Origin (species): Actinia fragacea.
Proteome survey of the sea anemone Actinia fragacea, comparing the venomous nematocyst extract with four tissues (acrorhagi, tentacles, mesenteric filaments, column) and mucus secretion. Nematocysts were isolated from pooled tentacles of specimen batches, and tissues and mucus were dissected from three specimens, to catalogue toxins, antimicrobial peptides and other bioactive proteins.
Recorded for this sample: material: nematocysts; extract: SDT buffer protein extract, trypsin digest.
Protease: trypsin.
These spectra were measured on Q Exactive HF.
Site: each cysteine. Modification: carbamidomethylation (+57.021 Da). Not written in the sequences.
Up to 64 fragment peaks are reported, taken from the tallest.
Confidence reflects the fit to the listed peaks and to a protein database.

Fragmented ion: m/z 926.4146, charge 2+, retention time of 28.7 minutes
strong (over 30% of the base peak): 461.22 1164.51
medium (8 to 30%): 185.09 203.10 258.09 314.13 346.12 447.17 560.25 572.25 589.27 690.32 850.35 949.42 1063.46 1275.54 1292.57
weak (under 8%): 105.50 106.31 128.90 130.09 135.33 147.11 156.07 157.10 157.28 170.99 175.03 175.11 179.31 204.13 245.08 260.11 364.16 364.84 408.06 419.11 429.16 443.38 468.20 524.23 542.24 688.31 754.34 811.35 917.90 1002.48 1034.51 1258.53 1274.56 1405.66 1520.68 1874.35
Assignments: 147.11 y1, 204.13 y2, 364.16 y3, 461.22 y4, 589.27 y5, 690.32 y6, 850.35 y7, 949.42 y8, 1063.46 y9, 1164.51 y10, 1292.57 y11, 1405.66 y12, 1520.68 y13, 203.10 b2, 447.17 b4, 560.25 b5, 688.31 b6, 1002.48 b9, 130.09 y1-NH3, 572.25 y5-NH3, 1274.56 y11-H2O, 1275.54 y11-NH3, 185.09 b2-H2O, 314.13 b3-H2O, 429.16 b4-H2O, 542.24 b5-H2O, 175.11 a2, 917.90 p-NH3++, 245.08 int. ED, 258.09 int. PC, 260.11 int. VC, 346.12 int. TED
Putative peptide: TTEDLQTNVCTQPCGK, very strong
Molecular formula: C73H122N22O30S2
Calculated monoisotopic mass: 1850.8139 Da
Error: +0.4 ppm
Intensity explained: 83%
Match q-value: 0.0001
Order not fixed by the main ion series: none